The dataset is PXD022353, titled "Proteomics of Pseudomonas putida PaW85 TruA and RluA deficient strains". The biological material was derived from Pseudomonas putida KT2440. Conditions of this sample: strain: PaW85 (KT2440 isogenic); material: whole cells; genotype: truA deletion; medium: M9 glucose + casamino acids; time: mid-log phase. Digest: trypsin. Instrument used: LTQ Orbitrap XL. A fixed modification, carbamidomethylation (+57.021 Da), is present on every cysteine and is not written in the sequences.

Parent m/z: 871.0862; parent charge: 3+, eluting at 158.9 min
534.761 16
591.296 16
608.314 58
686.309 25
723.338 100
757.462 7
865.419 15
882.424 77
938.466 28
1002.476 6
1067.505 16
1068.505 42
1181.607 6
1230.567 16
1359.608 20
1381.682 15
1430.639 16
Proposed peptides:
* LRDDGEPVWLAEYESKN[Deamidated]GYAAAR [good, 90%]
Mods: deamidation on N17
Molecular formula: C115H171N31O39
Theoretical neutral mass: 2610.2350 Da
Intensity explained: 99%
Cleavages seen: 10 of 22
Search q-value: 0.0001
Organism: Pseudomonas putida
Neutral mass: 2610.237 Da
Fragment matches: 534.761 is b9^2, 591.296 is b10^2, 608.314 is y6, 686.309 is b6, 723.338 is y7, 865.419 is y15^2, 882.424 is b8, 938.466 is y9, 1002.476 is b17^2, 1067.505 is y10, 1068.505 is b9, 1181.607 is b10, 1230.567 is y11, 1359.608 is y12, 1381.682 is b12, 1430.639 is y13